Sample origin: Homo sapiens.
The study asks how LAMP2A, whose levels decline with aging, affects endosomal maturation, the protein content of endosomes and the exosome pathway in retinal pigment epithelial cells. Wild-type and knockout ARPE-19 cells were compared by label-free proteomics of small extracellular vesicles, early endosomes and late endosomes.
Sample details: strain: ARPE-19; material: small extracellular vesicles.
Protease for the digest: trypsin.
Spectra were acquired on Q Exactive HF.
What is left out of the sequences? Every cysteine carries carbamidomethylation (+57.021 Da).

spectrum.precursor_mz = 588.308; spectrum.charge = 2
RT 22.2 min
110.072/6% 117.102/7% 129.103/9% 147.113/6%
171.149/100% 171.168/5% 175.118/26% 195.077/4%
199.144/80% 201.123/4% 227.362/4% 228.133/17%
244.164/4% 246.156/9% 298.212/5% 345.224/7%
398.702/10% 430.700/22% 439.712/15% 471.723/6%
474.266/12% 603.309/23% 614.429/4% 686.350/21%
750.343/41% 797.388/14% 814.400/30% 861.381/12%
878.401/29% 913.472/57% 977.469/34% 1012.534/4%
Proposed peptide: VVVQM[Oxidation]EEVAR (confident, 99%)
Molecular formula: C49H86N14O17S
Share of listed intensity explained: 84%
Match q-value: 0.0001
Protein's organism: Homo sapiens
Fragment assignments:
mz,ion
171.149,a2
175.118,y1
199.144,b2
228.133,VQ internal
246.156,y2
298.212,b3
345.224,y3
430.700,y7-H2O++
474.266,y4
603.309,y5
686.350,y6-CH4SO
750.343,y6
814.400,y7-CH4SO
861.381,y7-NH3
878.401,y7
913.472,y8-CH4SO
977.469,y8
1012.534,y9-CH4SO